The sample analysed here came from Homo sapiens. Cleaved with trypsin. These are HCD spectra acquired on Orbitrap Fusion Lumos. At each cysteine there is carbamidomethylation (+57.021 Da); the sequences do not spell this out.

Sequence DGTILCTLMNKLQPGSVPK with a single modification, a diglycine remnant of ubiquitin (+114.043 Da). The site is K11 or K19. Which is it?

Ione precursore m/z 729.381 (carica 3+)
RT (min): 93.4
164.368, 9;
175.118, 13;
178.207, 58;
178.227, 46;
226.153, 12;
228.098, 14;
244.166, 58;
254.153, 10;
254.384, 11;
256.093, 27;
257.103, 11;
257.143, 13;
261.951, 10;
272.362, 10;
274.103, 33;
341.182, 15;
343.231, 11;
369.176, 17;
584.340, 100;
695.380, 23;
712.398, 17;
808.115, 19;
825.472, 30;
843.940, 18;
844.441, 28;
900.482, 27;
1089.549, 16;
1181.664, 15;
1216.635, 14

K11 is the site: DGTILCTLMNK(gg)LQPGSVPK. Ion(s) y2 at 244.166, y6 at 584.340 and y7 at 712.398: match for K11, no match for K19.

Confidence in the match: very high
Interpreted peaks:
y2-H2O 226.153
y2 244.166
b3-H2O 256.093
b3 274.103
internal PGSV 341.182
y3 343.231
b4-H2O 369.176
y6 584.340
y7-NH3 695.380
y7 712.398
y14++ 843.940
y14++ 13C 844.441
y15++ 900.482
y10 1181.664